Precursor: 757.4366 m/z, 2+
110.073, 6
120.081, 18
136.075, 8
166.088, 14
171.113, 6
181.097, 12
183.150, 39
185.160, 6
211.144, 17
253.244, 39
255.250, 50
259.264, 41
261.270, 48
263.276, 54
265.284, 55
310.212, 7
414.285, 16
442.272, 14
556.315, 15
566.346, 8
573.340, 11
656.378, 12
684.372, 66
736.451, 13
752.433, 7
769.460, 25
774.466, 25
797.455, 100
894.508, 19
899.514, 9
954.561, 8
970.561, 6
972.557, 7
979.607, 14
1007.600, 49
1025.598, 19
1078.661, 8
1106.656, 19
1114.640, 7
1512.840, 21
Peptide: (tmtpro)-HNQLPLVIEF 99%
Calculated mass: 1512.8625 Da
Measured neutral mass: 1512.859 Da
Termini: one end was not made by the enzyme
Residues whose order the peaks leave open: I8-E9
Peak labels: y1 166.088 | b1 442.272 | b2 556.315 | b3 684.372 | b4 797.455 | b5 894.508 | b6 1007.600 | b7 1106.656 | a3 656.378 | a4 769.460 | a7 1078.661 | PLV internal 310.212 | imm(H) 110.073 | imm(F) 120.081

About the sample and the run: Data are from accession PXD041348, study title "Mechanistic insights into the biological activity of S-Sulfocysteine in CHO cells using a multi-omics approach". The biological material was derived from Cricetulus griseus. Recorded for this sample: run type: fraction series; strain: CHO-K1 GS; material: cells; extract: tryptic peptides, high pH reversed-phase fraction; fraction: fraction 3. Protease used: trypsin. The instrument was timsTOF Pro.